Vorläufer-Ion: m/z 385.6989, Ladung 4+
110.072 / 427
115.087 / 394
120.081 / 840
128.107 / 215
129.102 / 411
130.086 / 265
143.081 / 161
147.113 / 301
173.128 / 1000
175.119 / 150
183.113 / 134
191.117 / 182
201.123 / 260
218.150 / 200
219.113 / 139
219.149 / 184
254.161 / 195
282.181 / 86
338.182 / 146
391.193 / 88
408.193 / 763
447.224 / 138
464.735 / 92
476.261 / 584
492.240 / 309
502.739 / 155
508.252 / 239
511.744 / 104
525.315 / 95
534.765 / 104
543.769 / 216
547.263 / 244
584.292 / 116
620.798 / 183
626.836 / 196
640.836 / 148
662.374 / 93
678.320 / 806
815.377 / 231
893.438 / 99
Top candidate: VTVFAEGC[+71.0371]HGHLAK
How sure: moderate, 75%
Alternatives: something unlisted [very weak, 25%]
Labelled peaks: 147.113 y1, 218.150 y2, 525.315 y5, 662.374 y6, 893.438 y8, 447.224 y8^2, 511.744 y9^2, 547.263 y10^2, 620.798 y11^2, 201.123 b2, 129.102 y1-H2O, 130.086 y1-NH3, 502.739 y9-H2O^2, 183.113 b2-H2O, 282.181 b3-H2O, 173.128 a2, 191.117 int. FA-CO, 219.113 int. FA, 110.072 imm. H, 120.081 imm. F

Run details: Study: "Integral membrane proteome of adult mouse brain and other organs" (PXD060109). Source species: Mus musculus. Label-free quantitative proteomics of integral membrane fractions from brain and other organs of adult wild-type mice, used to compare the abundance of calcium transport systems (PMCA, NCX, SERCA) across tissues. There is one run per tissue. Sample conditions: genotype: wild type; material: heart; extract: integral membrane fraction (carbonate-extracted); time: adult. Cleavage enzyme: trypsin.